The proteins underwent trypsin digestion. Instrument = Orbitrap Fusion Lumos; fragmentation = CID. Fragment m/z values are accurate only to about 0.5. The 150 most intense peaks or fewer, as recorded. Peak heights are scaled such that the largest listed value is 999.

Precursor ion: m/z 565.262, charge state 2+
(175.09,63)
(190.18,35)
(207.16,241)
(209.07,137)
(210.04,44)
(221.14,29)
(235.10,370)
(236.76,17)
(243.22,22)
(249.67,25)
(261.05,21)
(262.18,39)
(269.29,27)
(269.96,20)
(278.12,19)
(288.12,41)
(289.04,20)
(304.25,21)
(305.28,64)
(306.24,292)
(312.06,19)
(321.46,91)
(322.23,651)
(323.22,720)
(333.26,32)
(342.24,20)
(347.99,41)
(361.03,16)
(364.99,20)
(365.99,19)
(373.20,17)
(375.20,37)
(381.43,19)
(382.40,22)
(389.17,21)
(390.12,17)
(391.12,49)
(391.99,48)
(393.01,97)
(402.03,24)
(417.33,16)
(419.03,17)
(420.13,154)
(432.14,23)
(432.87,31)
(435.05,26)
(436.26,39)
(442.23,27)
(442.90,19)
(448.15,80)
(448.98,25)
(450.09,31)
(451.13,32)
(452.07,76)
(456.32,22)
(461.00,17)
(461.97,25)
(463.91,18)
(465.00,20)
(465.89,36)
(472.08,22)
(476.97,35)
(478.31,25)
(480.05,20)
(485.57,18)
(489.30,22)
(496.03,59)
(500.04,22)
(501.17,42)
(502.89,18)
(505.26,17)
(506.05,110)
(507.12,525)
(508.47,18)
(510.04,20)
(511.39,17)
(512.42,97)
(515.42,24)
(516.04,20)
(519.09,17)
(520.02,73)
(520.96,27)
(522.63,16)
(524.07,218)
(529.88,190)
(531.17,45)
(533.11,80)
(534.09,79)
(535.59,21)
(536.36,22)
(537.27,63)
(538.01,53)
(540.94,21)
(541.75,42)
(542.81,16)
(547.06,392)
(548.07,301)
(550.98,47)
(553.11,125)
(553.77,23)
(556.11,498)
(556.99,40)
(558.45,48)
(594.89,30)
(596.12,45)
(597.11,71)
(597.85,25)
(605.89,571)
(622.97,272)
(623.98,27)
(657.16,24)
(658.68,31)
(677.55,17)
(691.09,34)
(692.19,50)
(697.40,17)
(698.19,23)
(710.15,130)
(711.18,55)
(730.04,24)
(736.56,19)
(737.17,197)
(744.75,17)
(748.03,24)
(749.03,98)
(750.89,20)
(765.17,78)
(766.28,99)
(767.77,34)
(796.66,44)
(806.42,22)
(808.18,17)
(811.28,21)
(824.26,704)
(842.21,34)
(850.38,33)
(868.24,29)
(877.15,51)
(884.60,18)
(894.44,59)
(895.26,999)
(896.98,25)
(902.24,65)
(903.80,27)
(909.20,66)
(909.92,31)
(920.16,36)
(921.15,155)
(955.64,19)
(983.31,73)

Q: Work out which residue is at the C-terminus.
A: Lysine (K).

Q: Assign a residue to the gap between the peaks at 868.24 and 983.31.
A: With a residue mass of 115.03, aspartate (D) matches the gap of 115.07.

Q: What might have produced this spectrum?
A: AYASMVSSADK
Confidence: confident, 99%
Other contenders: none

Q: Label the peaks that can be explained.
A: 235.10 b_2+ | 393.01 b_4+ | 402.03 y_4-H2O+ | 420.13 y_4+ | 506.05 b_5-H2O+ | 507.12 y_5+ | 524.07 b_5+ | 529.88 y_10++ | 556.11 precursor-H2O++ | 692.19 b_7-H2O+ | 710.15 b_7+ | 711.18 b_7+ isotope | 737.17 y_7+ | 824.26 y_8+ | 868.24 b_9+ | 895.26 y_9+ | 983.31 b_10+